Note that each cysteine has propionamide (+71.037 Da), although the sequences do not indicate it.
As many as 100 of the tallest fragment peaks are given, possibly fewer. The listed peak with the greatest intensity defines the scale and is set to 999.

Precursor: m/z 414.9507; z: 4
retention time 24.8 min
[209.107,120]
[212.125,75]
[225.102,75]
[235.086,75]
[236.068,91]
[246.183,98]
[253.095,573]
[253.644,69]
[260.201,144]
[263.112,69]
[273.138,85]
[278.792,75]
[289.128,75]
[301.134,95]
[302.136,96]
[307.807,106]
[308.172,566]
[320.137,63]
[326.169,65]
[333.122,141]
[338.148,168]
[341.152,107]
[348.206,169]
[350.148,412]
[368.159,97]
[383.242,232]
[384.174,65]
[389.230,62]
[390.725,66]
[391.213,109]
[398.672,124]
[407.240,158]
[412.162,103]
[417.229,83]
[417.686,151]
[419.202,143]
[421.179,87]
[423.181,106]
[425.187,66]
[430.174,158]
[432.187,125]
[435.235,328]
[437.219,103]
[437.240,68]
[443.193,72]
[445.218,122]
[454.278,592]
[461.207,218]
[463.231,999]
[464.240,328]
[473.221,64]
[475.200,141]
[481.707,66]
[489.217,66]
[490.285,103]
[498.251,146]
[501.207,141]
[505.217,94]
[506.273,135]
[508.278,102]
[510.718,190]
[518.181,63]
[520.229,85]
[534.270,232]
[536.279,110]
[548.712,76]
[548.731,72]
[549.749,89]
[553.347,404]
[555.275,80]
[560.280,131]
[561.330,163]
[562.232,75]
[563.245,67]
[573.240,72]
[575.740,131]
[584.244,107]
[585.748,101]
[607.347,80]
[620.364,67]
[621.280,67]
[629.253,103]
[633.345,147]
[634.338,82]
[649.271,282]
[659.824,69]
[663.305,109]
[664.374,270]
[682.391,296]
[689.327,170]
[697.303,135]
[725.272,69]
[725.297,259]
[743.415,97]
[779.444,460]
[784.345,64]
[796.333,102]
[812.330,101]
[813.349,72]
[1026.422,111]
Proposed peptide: none found

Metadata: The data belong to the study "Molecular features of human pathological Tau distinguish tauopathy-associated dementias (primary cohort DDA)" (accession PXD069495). The sample is from Homo sapiens. The sample was digested using trypsin. Instrument: timsTOF Pro.